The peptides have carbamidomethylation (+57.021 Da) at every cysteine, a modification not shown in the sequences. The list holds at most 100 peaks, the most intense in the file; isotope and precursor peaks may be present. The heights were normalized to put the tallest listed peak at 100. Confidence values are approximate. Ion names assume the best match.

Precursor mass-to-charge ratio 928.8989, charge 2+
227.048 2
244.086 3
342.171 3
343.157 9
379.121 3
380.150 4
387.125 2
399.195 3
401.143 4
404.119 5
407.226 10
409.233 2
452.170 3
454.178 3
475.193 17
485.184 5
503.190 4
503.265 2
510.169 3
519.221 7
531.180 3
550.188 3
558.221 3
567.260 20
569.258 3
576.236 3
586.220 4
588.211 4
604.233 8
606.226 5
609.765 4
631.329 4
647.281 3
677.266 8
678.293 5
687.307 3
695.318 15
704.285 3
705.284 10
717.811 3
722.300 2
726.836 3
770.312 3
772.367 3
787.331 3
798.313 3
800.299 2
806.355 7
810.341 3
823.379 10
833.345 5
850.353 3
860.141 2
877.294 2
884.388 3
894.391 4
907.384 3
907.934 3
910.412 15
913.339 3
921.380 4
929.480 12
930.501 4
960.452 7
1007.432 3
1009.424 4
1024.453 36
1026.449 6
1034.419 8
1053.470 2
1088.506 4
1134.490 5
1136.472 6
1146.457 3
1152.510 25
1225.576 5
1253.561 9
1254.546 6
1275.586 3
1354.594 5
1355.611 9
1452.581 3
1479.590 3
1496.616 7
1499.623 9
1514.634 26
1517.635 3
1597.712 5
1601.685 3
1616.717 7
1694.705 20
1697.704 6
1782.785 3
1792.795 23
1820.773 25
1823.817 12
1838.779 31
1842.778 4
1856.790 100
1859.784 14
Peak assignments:
m/z 407.226: y3
m/z 567.260: y4
m/z 695.318: y5
m/z 823.379: y6
m/z 910.412: y7
m/z 1024.453: y8
m/z 1152.510: y9
m/z 1253.561: y10
m/z 1354.594: y11
m/z 1514.634: y12
m/z 343.157: b4
m/z 503.190: b5
m/z 604.233: b6
m/z 705.284: b7
m/z 833.345: b8
m/z 1034.419: b10
m/z 503.265: y4-CH4SO
m/z 678.293: y5-NH3
m/z 806.355: y6-NH3
m/z 960.452: y8-CH4SO
m/z 1007.432: y8-NH3
m/z 1088.506: y9-CH4SO
m/z 1134.490: y9-H2O
m/z 1496.616: y12-H2O
m/z 485.184: b5-H2O
m/z 586.220: b6-H2O
m/z 475.193: a5
m/z 1856.790: parent
Candidates, best first:
1) GEGVCTTQNSQQCM[Oxidation]LK	0.99
PTMs: oxidation on M14; Error: -1.6 ppm; Share of listed intensity explained: 50%; Species: Mus musculus; Neutral mass: 1855.783 Da

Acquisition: Source organism: Mus musculus. Sample conditions: material: sperm from caudal epididymis; time: 8 weeks old; multiplexed genotypes: Tmem232 knockout and wild type. Digestion of the proteins employed trypsin. These spectra were measured on timsTOF Pro. Note that fragments of known charge are reported as if singly charged.